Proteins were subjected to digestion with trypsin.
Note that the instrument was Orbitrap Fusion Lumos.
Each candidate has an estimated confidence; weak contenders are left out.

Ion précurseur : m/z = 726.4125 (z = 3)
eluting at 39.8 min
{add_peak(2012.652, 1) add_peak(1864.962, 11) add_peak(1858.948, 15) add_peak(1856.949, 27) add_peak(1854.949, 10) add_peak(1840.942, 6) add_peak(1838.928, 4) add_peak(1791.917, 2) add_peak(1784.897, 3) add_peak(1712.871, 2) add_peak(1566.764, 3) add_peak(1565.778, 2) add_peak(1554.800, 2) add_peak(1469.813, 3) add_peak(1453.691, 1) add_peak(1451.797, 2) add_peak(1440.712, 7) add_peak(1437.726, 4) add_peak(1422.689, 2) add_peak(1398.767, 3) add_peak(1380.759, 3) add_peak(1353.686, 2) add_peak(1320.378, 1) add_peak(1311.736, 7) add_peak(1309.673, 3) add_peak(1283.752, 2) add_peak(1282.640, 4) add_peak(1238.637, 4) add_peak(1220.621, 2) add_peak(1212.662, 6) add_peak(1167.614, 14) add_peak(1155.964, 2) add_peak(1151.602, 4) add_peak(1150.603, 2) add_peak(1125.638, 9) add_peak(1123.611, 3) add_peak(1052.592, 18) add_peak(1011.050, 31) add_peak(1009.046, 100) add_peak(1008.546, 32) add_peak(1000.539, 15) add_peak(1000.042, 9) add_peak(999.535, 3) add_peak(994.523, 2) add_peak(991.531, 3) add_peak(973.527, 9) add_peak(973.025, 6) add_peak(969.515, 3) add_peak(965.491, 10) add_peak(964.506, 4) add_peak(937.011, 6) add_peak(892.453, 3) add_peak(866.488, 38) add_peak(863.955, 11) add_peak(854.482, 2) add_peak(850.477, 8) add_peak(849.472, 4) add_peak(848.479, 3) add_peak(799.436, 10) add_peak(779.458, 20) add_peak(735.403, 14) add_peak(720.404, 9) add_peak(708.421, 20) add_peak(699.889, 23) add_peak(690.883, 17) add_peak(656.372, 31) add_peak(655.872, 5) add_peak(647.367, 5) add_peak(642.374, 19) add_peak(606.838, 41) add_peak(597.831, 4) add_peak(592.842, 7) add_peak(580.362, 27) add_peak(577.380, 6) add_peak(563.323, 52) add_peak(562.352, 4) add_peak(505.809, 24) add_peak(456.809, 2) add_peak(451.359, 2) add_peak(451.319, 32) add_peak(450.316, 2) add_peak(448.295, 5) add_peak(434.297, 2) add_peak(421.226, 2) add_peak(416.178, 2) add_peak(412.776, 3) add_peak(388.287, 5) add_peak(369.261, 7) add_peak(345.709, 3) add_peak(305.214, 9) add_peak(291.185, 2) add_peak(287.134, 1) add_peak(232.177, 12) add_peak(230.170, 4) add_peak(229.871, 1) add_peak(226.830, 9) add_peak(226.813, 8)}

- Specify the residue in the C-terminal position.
  Lysine [K].

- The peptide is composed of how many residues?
  12 residues long.

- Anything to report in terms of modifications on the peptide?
  Yep: a TMTpro tag on the N-terminus, a TMTpro tag on K1 and a TMTpro tag on K12.

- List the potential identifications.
  (tmtpro)-K(tmtpro)SADDSVSAQEK(tmtpro) - 0.99

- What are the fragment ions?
  b5++ 563.323; b6++ 606.838; y5 866.488; y1 451.319; b7++ 656.372; y2 580.362; b4++ 505.809; b8++ 699.889; y4 779.458; y3 708.421; y7 1052.592; b8-H2O++ 690.883; b9++ 735.403; y8 1167.614; b11++ 863.955; b10++ 799.436; cleaved tag 305.214; b5 1125.638; p-H2O+++ 720.404; y11 1440.712; b1++ 369.261; b7 1311.736; b6 1212.662; b3++ 448.295; b7-H2O++ 647.367; y2-H2O 562.352; b6-H2O++ 597.831; y9 1282.640; y5-H2O 848.479; b8 1398.767; y3-H2O++ 345.709; b2++ 412.776; b8-H2O 1380.759; b9 1469.813; y1-NH3 434.297; b9-H2O 1451.797; y10 1353.686; int. SAQE 416.178; y11-H2O 1422.689; int. SAQ 287.134